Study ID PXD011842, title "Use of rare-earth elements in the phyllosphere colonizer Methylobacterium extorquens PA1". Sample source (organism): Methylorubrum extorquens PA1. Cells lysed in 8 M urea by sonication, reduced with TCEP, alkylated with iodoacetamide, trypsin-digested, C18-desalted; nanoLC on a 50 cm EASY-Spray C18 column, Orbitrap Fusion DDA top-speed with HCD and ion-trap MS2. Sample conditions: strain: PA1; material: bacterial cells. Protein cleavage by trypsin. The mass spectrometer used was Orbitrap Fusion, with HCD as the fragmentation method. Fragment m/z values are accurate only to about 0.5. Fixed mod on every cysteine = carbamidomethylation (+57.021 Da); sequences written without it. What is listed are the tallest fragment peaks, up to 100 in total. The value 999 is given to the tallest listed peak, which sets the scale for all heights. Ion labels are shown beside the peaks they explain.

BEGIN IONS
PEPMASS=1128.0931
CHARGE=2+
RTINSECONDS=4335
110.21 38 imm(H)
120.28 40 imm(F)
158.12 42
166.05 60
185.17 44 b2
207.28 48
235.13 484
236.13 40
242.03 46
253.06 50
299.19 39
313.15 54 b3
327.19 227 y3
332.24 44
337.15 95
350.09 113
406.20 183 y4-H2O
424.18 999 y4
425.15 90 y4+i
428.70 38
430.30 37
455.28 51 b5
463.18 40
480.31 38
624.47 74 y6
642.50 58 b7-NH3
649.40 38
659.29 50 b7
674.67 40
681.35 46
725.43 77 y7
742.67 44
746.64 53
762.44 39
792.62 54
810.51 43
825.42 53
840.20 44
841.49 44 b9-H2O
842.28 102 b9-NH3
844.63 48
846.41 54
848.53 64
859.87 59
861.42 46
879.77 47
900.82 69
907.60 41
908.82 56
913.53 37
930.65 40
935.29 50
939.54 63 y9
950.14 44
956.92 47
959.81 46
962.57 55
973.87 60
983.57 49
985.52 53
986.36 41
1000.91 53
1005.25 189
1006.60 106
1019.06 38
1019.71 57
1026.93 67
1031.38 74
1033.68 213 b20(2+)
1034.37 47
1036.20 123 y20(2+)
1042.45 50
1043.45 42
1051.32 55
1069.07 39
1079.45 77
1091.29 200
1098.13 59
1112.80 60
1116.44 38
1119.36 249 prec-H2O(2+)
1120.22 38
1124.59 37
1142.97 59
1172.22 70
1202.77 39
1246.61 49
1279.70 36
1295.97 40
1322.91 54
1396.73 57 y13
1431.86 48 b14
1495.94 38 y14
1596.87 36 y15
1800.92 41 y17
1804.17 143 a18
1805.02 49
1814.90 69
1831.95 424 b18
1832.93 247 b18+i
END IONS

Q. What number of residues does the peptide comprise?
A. The peptide is 22 residues long.

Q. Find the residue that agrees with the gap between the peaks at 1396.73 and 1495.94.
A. The gap amounts to 99.21; the matching residue is valine (V) at residue mass 99.07.

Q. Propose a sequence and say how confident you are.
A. ALQAAGFTVTSIRDVTSIPHNG
Match probability: 0.99

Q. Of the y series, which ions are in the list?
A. y3, y4, y6, y7, y9, y13, y14, y15, y17 and y20.

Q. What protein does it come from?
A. Small ribosomal subunit protein uS11 (rpsK, A9W4R7), residues 99 to 120.

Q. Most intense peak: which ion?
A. Ion y4 is the peak at m/z 424.18: the last 4 residues (PHNG), charge 1+.